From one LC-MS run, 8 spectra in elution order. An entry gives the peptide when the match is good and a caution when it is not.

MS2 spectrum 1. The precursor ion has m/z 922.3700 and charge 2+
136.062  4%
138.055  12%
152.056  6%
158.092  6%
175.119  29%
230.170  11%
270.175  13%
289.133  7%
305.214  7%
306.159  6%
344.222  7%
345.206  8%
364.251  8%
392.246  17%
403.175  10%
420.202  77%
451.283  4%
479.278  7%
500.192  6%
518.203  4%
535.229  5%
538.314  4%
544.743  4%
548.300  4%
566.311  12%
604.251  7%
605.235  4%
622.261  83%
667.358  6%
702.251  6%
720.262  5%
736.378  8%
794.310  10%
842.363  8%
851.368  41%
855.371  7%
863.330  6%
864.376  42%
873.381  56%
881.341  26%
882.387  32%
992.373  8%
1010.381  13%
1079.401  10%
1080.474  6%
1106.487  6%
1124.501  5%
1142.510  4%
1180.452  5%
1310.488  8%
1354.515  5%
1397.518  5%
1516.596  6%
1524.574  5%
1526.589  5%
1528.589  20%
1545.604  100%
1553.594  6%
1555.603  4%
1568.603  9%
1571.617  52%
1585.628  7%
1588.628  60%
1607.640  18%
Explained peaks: 175.119 = y1 +R | 306.159 = y2 +M | 420.202 = y3 +N | 535.229 = y4 +D | 622.261 = y5 +S | 794.310 = y7 +GD | 881.341 = y8 +S | 1010.381 = y9 +E | 392.246 = b1 +(+304.21)-S | 479.278 = b2 +S | 566.311 = b3 +S | 667.358 = b4 +T | 158.092 = y1-NH3 | 289.133 = y2-NH3 | 403.175 = y3-NH3 | 518.203 = y4-NH3 | 604.251 = y5-H2O | 605.235 = y5-NH3 | 720.262 = y6-NH3 | 863.330 = y8-H2O | 992.373 = y9-H2O | 1079.401 = y10-H3PO4 | 1180.452 = y11-H3PO4 | 1354.515 = y13-H3PO4 | 548.300 = b3-H2O | 736.378 = b5-H3PO4 | 1124.501 = b9-H3PO4 | 364.251 = a1 | 451.283 = a2 | 538.314 = a3 | 873.381 = prec-H3PO4^2 | 305.214 = cleaved tag
Matches: {"(+304.21)-SSSTS(+79.97)ESGDSDNMR": "very high, 98%"}
Chemical formula: C60[13C]7H112N19[15N]2O35PS
Matched intensity: 47%
Observed mass: 1842.725 Da

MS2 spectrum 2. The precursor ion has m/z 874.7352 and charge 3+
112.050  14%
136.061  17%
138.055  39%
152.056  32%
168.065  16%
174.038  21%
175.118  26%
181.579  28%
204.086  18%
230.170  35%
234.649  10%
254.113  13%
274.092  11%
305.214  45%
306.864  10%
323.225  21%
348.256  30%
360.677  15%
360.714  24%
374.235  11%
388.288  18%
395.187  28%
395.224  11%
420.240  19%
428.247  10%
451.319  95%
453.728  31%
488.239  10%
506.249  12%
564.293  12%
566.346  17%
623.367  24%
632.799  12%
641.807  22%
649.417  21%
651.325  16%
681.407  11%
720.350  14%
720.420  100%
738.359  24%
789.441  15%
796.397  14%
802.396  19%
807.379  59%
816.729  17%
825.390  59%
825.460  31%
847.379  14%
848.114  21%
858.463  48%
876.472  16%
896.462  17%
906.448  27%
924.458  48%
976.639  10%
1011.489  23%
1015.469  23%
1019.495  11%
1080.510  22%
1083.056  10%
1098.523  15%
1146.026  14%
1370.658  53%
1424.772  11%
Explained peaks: 451.319 = y1 +K(+304.21) | 566.346 = y2 +D | 623.367 = y3 +G | 720.420 = y4 +P | 360.714 = y4^2 | 420.240 = b1 +(+304.21)-D | 564.293 = b3 +SG | 651.325 = b4 +S | 738.359 = b5 +S | 825.390 = b6 +S | 924.458 = b7 +V | 1011.489 = b8 +S | 1098.523 = b9 +S | 789.441 = y5-H3PO4 | 395.224 = y5-H3PO4^2 | 876.472 = y6-H3PO4 | 720.350 = b5-H2O | 807.379 = b6-H2O | 906.448 = b7-H2O | 1080.510 = b9-H2O | 896.462 = a7 | 305.214 = cleaved tag
Matches: {"(+304.21)-DSGSSSVSSTTSSSSSS(+79.97)PGDK(+304.21)": "very high, 98%"}
Chemical formula: C88[13C]14H171N24[15N]4O49P
Matched intensity: 46%
Observed mass: 2621.184 Da

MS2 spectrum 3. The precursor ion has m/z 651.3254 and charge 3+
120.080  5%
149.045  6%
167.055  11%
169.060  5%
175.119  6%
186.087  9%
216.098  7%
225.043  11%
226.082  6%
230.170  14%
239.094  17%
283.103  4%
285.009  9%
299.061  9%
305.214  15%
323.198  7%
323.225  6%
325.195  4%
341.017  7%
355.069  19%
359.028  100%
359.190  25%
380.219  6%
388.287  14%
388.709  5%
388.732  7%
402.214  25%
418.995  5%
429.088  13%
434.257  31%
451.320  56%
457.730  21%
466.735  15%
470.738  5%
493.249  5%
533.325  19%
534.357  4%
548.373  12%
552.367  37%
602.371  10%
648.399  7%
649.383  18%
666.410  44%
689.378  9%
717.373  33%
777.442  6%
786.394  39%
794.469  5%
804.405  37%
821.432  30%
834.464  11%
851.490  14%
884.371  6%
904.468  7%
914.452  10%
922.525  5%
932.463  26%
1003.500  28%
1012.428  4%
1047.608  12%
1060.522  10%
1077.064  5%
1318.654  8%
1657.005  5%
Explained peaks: 451.320 = y1 +K(+304.21) | 552.367 = y2 +T | 666.410 = y3 +N | 794.469 = y4 +Q | 851.490 = y5 +G | 922.525 = y6 +A | 434.257 = b1 +(+304.21)-E | 533.325 = b2 +V | 534.357 = y2-H2O | 648.399 = y3-H2O | 649.383 = y3-NH3 | 325.195 = y3-NH3^2 | 777.442 = y4-NH3 | 388.732 = y4-H2O^2 | 834.464 = y5-NH3 | 717.373 = b4-H3PO4 | 804.405 = b5-H3PO4 | 884.371 = b5-H2O | 932.463 = b6-H3PO4 | 1012.428 = b6-H2O | 1003.500 = b7-H3PO4 | 1060.522 = b8-H3PO4 | 186.087 = int GQ | 216.098 = int SQ | 305.214 = cleaved tag
Matches: {"(+304.21)-EVS(+79.97)DSQAGQNTK(+304.21)": "very high, 98%"}
Chemical formula: C65[13C]14H133N18[15N]4O32P
Matched intensity: 46%
Observed mass: 1950.954 Da

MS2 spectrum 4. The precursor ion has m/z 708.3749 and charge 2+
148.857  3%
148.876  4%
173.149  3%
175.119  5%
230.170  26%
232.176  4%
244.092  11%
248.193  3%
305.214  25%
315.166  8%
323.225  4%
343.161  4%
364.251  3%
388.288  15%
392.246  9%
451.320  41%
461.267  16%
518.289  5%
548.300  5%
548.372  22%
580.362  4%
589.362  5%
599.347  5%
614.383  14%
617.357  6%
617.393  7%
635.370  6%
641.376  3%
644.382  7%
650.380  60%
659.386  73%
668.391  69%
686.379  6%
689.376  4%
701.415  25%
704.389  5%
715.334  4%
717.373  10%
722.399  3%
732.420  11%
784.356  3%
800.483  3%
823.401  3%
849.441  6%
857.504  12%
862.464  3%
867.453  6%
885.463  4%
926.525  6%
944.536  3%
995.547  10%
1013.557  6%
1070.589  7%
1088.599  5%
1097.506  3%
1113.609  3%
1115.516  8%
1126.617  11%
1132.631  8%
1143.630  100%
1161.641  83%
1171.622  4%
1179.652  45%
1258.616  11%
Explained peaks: 451.320 = y1 +K(+304.21) | 614.383 = y2 +Y | 701.415 = y3 +S | 800.483 = y4 +V | 857.504 = y5 +G | 392.246 = b1 +(+304.21)-S | 715.334 = b4 +S(+79.97)GV | 926.525 = y6-H3PO4 | 461.267 = b2-H3PO4 | 518.289 = b3-H3PO4 | 617.357 = b4-H3PO4 | 704.389 = b5-H3PO4 | 784.356 = b5-H2O | 867.453 = b6-H3PO4 | 364.251 = a1 | 659.386 = prec-H3PO4^2 | 305.214 = cleaved tag
Matches: {"(+304.21)-SS(+79.97)GVSYK(+304.21)": "high, 95%"}
Chemical formula: C47[13C]14H101N10[15N]4O21P
Matched intensity: 28%
Observed mass: 1414.735 Da

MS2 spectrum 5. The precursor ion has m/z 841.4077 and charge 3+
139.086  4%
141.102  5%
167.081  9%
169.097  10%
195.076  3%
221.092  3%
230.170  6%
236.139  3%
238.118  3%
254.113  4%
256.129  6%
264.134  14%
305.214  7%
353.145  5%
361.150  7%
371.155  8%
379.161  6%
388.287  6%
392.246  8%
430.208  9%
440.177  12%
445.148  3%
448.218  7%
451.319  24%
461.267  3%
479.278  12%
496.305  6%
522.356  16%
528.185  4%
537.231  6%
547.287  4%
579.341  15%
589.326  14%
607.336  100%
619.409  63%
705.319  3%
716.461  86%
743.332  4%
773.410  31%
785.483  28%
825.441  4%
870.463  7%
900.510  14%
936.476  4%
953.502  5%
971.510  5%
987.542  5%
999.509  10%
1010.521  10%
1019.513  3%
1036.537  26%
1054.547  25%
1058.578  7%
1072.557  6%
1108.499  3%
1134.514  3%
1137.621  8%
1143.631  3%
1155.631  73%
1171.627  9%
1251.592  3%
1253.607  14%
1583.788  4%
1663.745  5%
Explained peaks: 451.319 = y1 +K(+304.21) | 522.356 = y2 +A | 619.409 = y3 +P | 716.461 = y4 +P | 1253.607 = y9 | 392.246 = b1 +(+304.21)-S | 479.278 = b2 +S | 607.336 = b3 +Q | 785.483 = y5-H3PO4 | 900.510 = y6-H3PO4 | 987.542 = y7-H3PO4 | 1058.578 = y8-H3PO4 | 1155.631 = y9-H3PO4 | 461.267 = b2-H2O | 589.326 = b3-H2O | 773.410 = b5-H3PO4 | 870.463 = b6-H3PO4 | 971.510 = b7-H3PO4 | 1072.557 = b8-H3PO4 | 1171.627 = b9-H3PO4 | 1251.592 = b9-H2O | 579.341 = a3 | 141.102 = int PA-CO | 169.097 = int PA | 238.118 = int PAS-H2O | 256.129 = int PAS | 371.155 = int PASD | 305.214 = cleaved tag
Matches: {"(+304.21)-SSQPS(+79.97)PTTVPASDS(+79.97)PPAK(+304.21)": "high, 95%"}
Chemical formula: C90[13C]14H172N22[15N]4O41P2
Matched intensity: 71%
Observed mass: 2521.201 Da

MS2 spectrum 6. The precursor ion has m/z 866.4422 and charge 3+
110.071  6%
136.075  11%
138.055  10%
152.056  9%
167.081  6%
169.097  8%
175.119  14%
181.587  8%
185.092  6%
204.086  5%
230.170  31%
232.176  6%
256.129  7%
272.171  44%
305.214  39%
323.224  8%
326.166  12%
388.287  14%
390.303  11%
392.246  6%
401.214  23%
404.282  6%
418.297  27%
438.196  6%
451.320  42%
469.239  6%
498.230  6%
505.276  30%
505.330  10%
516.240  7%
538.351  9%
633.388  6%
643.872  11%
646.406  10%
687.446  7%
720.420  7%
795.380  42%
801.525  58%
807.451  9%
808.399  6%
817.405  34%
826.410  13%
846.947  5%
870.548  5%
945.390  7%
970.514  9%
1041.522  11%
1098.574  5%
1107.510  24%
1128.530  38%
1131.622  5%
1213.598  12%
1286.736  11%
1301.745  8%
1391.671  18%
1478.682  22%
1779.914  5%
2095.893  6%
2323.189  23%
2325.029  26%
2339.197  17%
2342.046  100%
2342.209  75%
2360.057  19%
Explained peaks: 451.320 = y1 +K(+304.21) | 801.525 = y4 +PPR | 418.297 = b1 +(+304.21)-L | 505.330 = b2 +S | 633.388 = b3 +Q | 720.420 = b4 +S | 807.451 = b5 +S | 970.514 = b6 +Y | 1098.574 = b7 +Q | 1213.598 = b8 +D | 687.446 = y3-NH3 | 870.548 = y5-H3PO4 | 1286.736 = y9-H3PO4 | 643.872 = y9-H3PO4^2 | 846.947 = y12-H3PO4^2 | 1779.914 = y13-H3PO4 | 1041.522 = y16-H3PO4^2 | 390.303 = a1 | 136.075 = Imm-Y | 305.214 = cleaved tag
Matches: {"(+304.21)-LSQSSYQDSESLS(+79.97)PPRK(+304.21)": "high, 95%"}
Chemical formula: C96[13C]14H180N25[15N]4O40P
Matched intensity: 28%
Observed mass: 2596.305 Da

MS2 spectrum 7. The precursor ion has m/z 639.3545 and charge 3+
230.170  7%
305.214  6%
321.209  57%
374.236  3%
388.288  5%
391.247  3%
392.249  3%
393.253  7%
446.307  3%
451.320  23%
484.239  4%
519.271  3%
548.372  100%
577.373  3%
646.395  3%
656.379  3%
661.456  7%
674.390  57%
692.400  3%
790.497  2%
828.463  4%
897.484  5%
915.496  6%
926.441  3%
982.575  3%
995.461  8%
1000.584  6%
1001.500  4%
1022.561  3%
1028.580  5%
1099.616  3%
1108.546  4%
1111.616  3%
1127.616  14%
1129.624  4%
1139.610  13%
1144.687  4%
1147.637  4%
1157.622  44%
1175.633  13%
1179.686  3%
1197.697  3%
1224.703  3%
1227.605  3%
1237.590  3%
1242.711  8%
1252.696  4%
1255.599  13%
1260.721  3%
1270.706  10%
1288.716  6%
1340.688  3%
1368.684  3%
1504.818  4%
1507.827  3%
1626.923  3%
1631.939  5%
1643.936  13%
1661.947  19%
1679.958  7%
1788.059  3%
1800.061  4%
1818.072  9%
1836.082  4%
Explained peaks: 451.320 = y1 +K(+304.21) | 548.372 = y2 +P | 661.456 = y3 +I | 790.497 = y4 +E | 1144.687 = y8 | 926.441 = b6 | 1255.599 = b9 +SLE | 1368.684 = b10 +I | 674.390 = b4-H3PO4 | 828.463 = b6-H3PO4 | 915.496 = b7-H3PO4 | 995.461 = b7-H2O | 1028.580 = b8-H3PO4 | 1108.546 = b8-H2O | 1157.622 = b9-H3PO4 | 1237.590 = b9-H2O | 1270.706 = b10-H3PO4 | 577.373 = a3 | 1227.605 = a9 | 1340.688 = a10 | 484.239 = int PGSLE | 305.214 = cleaved tag
Matches: {"(+304.21)-RGSS(+79.97)PGSLEIPK(+304.21)": "high, 85%", "(+304.21)-RGS(+79.97)SPGSLEIPK(+304.21)": "very low, 15%"}
The peaks do not settle the modification site.
Chemical formula: C68[13C]14H141N18[15N]4O27P
Matched intensity: 53%
Observed mass: 1915.042 Da

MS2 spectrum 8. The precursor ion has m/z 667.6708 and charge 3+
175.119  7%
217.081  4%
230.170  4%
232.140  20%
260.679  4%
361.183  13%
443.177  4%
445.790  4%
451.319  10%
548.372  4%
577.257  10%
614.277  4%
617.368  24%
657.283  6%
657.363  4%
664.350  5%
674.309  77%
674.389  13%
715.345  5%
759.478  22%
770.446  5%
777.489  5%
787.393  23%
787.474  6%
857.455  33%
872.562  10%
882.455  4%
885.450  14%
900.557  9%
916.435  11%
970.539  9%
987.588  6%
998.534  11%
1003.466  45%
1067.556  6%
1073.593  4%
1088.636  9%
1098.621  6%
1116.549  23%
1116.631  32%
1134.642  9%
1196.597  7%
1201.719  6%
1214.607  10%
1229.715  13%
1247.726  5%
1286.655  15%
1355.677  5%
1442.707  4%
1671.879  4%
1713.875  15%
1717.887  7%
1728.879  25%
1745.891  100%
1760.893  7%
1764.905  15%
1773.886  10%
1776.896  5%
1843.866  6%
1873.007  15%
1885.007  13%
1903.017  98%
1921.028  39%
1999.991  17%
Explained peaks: 175.119 = y1 +R | 232.140 = y2 +G | 361.183 = y3 +E | 577.257 = y5 +SE | 674.309 = y6 +P | 787.393 = y7 +L | 916.435 = y8 +E | 1003.466 = y9 +S | 1116.549 = y10 +I | 1286.655 = y12 +GL | 715.345 = b3 +(+304.21)-RSS(+79.97) | 885.450 = b5 +GL | 998.534 = b6 +I | 1214.607 = b8 +SE | 664.350 = b9^2 +L | 657.283 = y6-NH3 | 1355.677 = y13-H3PO4 | 1442.707 = y14-H3PO4 | 617.368 = b3-H3PO4 | 674.389 = b4-H3PO4 | 787.474 = b5-H3PO4 | 900.557 = b6-H3PO4 | 987.588 = b7-H3PO4 | 1067.556 = b7-H2O | 1116.631 = b8-H3PO4 | 1196.597 = b8-H2O | 1229.715 = b9-H3PO4 | 1671.879 = b13-H3PO4 | 857.455 = a5 | 970.539 = a6 | 217.081 = int SE | 443.177 = int PSEE
Matches: {"(+304.21)-RSS(+79.97)GLISELPSEEGR": "moderate, 80%", "(+304.21)-RS(+79.97)SGLISELPSEEGR": "very low, 20%"}
The peaks do not settle the modification site.
Observed mass: 1999.991 Da

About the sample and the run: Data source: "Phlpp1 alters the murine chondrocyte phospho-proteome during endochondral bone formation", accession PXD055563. The sample was prepared from Mus musculus. Sample details: material: chondrocytes; extract: phosphopeptide enriched (Fe-NTA); fraction: 11. Digestion of the proteins employed trypsin. The mass spectrometer was Orbitrap Fusion Lumos.